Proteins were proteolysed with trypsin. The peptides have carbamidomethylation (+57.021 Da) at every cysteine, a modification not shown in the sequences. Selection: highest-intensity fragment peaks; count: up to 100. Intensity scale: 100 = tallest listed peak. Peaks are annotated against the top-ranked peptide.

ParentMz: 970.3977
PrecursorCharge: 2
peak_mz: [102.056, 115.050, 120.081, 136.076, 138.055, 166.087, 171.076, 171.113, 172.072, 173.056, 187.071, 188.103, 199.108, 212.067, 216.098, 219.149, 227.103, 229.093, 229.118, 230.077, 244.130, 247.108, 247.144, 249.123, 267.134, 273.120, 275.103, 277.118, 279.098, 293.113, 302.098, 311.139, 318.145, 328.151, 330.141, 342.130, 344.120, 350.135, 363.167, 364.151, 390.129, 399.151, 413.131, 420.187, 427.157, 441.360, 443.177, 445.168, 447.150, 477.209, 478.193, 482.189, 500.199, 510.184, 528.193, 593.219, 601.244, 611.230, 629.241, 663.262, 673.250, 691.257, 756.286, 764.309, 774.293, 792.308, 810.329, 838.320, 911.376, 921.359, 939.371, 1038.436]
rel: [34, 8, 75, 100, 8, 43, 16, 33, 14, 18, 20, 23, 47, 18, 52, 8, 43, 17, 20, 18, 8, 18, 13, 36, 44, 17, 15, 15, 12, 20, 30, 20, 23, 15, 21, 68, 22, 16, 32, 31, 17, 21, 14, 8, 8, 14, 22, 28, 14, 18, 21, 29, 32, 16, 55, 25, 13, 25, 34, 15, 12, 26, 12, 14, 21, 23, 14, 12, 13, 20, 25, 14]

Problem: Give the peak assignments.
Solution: immonium E 102.056 | internal GG 115.050 | immonium F 120.081 | immonium Y 136.076 | y(1) 166.087 | a(2) 171.113 | internal GN 172.072 | internal DG 173.056 | internal GE 187.071 | internal NT-CO 188.103 | b(2) 199.108 | internal NT 216.098 | internal FV-CO 219.149 | internal PE 227.103 | internal GGN 229.093 | internal VE 229.118 | internal DGG 230.077 | internal FV 247.144 | y(2)-H2O 249.123 | y(2) 267.134 | internal GNT 273.120 | internal EY-H2O 275.103 | internal YD 279.098 | internal EY 293.113 | internal EDG 302.098 | internal YF 311.139 | b(3) 328.151 | internal GGNT 330.141 | internal PED 342.130 | internal DGGN 344.120 | internal GEY 350.135 | y(3)-H2O 363.167 | y(3)-NH3 364.151 | internal PEDG 399.151 | y(4)-H2O 420.187 | b(4) 443.177 | y(5)-H2O 477.209 | y(5)-NH3 478.193 | b(5)-H2O 482.189 | b(5) 500.199 | internal PEDGE 528.193 | y(6)-NH3 593.219 | a(6) 601.244 | b(6)-H2O 611.230 | b(6) 629.241 | internal PEDGEY 691.257 | y(7)-NH3 756.286 | a(7) 764.309 | b(7)-H2O 774.293 | b(7) 792.308 | a(8) 911.376 | b(8)-H2O 921.359 | b(8) 939.371 | b(9) 1038.436

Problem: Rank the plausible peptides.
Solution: TPEDGEYFVEYDGGNTF
Assignment confidence: 99%

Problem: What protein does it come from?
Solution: Major urinary protein (P02761), residues 93 to 109; number of other genes with the same peptide: 8.

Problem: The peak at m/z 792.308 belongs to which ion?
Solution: The peak at m/z 792.308 is b(7): the first 7 residues (TPEDGEY), charge 1+.

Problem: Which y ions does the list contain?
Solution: y1 and y2.

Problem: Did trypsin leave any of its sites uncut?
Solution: No site was missed.